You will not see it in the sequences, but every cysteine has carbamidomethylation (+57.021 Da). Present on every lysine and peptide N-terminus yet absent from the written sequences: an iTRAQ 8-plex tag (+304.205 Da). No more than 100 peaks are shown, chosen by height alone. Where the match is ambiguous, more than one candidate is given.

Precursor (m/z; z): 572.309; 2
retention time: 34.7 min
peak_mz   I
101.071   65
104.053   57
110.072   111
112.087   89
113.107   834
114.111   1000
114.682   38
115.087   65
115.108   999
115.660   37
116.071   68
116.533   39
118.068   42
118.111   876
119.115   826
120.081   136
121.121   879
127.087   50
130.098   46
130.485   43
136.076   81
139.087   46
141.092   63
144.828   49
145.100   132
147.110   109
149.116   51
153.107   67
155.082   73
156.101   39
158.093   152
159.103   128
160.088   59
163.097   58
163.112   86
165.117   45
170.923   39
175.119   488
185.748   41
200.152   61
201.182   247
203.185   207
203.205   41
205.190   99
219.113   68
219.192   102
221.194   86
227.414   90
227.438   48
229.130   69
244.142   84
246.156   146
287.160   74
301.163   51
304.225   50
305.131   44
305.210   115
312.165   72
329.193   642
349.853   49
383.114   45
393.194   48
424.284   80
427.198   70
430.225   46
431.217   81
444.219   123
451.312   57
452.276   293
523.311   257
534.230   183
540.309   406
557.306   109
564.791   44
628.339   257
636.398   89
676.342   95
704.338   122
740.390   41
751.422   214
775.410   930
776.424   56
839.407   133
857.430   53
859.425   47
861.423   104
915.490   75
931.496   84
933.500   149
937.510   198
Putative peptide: FALDM(+15.99)AR
Reliability: 0.98
PTMs: oxidation on M5; Molecular formula: C43[13C]7H82N13[15N]O14S; Share of listed intensity explained: 59%; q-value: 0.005; Protein's organism: Capra hircus; Measured neutral mass: 1142.603 Da; Order taken from the database: none
Marked peaks:
- y1, 175.12
- y2, 246.16
- y3, 393.19
- b1, 452.28
- b2, 523.31
- b3, 636.40
- b4, 751.42
- y1-NH3, 158.09
- y2-NH3, 229.13
- y3-CH4SO, 329.19
- y4-CH4SO, 444.22
- y6-CH4SO, 628.34
- a1, 424.28
- p-CH4SO++, 540.31
- imm(M), 104.05
- imm(R-NH3), 112.09
- cleaved tag, 305.21
- reporter ion, 113.11
- reporter ion, 114.11
- reporter ion, 115.11
- reporter ion, 118.11
- reporter ion, 119.12
- reporter ion, 121.12

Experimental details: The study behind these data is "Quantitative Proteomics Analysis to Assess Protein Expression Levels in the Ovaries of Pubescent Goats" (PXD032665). Sample organism: Capra hircus. Recorded for this sample: strain: Anhui white goat; material: ovary; itraq mix: prepubertal and pubertal ovaries. For digestion, trypsin was used. The instrument was Q Exactive HF.